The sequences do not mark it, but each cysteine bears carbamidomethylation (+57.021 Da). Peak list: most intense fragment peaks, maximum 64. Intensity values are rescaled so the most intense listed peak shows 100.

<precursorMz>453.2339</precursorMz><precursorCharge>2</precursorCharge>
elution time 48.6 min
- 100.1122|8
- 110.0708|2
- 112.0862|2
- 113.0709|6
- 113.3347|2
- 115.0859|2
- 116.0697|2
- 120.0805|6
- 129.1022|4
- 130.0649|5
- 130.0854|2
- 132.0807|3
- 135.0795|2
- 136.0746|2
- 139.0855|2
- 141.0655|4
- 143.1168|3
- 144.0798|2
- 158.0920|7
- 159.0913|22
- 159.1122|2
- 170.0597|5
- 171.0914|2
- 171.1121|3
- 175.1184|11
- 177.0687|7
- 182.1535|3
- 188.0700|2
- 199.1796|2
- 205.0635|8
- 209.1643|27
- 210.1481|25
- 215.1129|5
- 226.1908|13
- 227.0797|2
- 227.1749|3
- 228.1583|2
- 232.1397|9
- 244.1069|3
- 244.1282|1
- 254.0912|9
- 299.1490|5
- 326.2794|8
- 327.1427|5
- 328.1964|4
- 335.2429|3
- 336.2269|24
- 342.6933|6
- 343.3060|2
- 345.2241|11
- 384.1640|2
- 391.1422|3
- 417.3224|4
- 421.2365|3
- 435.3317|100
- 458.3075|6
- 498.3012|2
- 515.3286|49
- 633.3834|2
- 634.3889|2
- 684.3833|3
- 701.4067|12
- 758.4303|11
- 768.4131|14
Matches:
1) M(ox)GWGLLGR | 99%
PTMs: oxidation on M1
Chemical formula: C40H64N12O10S
Calculated mass: 904.4589 Da
Mass error: -6.2 ppm
Explained intensity: 37%
Bonds covered: 7 of 7
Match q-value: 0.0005
From protein: Neutrophil elastase (ELANE, P08246)
Position in protein: 154-161
Taxon: Homo sapiens
Precursor neutral mass: 904.453 Da
Peptide ends: one end was not made by the enzyme
Annotated peaks: imm. R-NH3 at 112.09, b2-CH4SO at 141.07, y1-NH3 at 158.09, imm. W at 159.09, y1 at 175.12, a2 at 177.07, b2 at 205.06, y2-NH3 at 215.11, y2 at 232.14, b3-CH4SO at 327.14, y3-NH3 at 328.20, y6-NH3++ at 342.69, y3 at 345.22, b4-CH4SO at 384.16, b3 at 391.14, parent-CH4SO++ at 421.24, y4 at 458.31, y5-NH3 at 498.30, y5 at 515.33, y6-NH3 at 684.38, y6 at 701.41, y7 at 758.43

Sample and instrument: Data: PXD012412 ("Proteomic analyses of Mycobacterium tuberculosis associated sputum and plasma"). Organisms in this study: Mycobacterium tuberculosis and Homo sapiens. The sample: extract: FASP tryptic digest. The proteins underwent trypsin digestion. Instrument and fragmentation method: Q Exactive, HCD.